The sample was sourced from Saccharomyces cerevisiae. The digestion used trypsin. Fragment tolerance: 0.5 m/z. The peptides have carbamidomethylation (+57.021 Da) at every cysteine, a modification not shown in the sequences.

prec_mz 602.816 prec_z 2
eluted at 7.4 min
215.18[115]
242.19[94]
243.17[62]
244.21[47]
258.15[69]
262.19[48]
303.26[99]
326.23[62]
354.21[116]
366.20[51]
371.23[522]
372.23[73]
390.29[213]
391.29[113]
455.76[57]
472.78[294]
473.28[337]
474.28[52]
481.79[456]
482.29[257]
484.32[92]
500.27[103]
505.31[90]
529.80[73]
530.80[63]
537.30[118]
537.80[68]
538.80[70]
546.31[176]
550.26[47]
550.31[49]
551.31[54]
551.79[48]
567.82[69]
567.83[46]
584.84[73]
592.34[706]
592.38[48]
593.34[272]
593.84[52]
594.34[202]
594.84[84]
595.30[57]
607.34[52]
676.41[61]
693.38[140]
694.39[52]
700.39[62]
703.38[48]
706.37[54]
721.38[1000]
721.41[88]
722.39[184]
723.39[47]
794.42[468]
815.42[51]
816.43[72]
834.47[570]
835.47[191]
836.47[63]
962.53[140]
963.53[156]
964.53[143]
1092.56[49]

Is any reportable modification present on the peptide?
No, there is none to report.

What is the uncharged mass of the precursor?
Subtract 1.00728 from the m/z and multiply the result by 2: 1203.617 Da.

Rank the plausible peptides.
LEQLESDSRK - fairly confident

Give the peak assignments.
a2 = 215.18 | b2 = 243.17 | y2 = 303.26 | b3-NH3 = 354.21 | b3 = 371.23 | y3 = 390.29 | y8-H2O 2+ = 472.78 | y8 2+ = 481.79 | b4 = 484.32 | y4 = 505.31 | y9-H2O 2+ = 537.30 | y9 2+ = 546.31 | y5 = 592.34 | precursor-H2O 2+ = 593.84 | b6 = 700.39 | y6-H2O = 703.38 | y6 = 721.38 | b7 = 815.42 | y7-H2O = 816.43 | y7 = 834.47 | y7 isotope = 835.47 | y8 = 962.53

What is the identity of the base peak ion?
m/z 721.38 = y6; the last 6 residues (ESDSRK), charge 1+.

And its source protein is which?
Casein kinase II subunit beta' (CKB2, P38930), residues 99 to 108.

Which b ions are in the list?
b2, b3, b4, b6 and b7.

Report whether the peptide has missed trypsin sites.
Missed sites: 1, after R9.